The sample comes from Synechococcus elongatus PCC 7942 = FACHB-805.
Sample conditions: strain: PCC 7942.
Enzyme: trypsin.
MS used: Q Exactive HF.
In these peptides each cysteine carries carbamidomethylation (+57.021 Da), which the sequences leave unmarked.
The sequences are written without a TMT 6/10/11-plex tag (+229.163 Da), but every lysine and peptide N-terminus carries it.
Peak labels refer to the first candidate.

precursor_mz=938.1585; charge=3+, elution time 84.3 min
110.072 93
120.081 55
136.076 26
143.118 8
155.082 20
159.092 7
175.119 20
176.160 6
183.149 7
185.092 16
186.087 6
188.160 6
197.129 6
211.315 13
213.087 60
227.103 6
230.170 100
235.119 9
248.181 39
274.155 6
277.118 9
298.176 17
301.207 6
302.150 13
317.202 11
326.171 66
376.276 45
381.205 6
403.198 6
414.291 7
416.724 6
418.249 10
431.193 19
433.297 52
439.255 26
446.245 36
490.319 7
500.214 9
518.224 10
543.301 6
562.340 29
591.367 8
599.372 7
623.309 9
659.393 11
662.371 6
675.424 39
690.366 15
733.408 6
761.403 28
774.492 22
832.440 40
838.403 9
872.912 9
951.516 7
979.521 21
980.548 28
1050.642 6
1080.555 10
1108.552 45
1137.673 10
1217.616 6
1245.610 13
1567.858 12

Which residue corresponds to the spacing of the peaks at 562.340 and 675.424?
The gap amounts to 113.084; the matching residue is leucine or isoleucine (L/I) at residue mass 113.084.

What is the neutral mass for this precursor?
Evaluating 3 × (m/z − 1.00728) gives 2811.454 Da.

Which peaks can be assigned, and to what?
y1 376.276, y2 433.297, y3 562.340, y4 675.424, y5 774.492, y7 1050.642, y8 1137.673, y12 1567.858, b1 317.202, b2 446.245, b3 543.301, b4 690.366, b5 761.403, b6 832.440, b8 1108.552, b9 1245.610, b9^2 623.309, b13^2 838.403, b14-H2O^2 872.912, a2 418.249, a4 662.371, a5 733.408, a8 1080.555, a9 1217.616, int. PG 155.082, int. EP 227.103, int. HP 235.119, int. FE 277.118, int. PGF 302.150, int. PGFE 431.193, int. PGFES 518.224, immonium H 110.072, immonium F 120.081, immonium Y 136.076, whole tag 230.170

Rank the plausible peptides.
SEPFAAFEHPGFESIYVLEGK
Chance of being right: 99%
Other candidates: nothing close

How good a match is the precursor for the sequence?
Error +0.4 ppm vs. calculated m/z 938.1581.

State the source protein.
Transcriptional regulator, XRE family with cupin sensor domain (Synpcc7942_2038, Q31LK1), residues 140 to 160.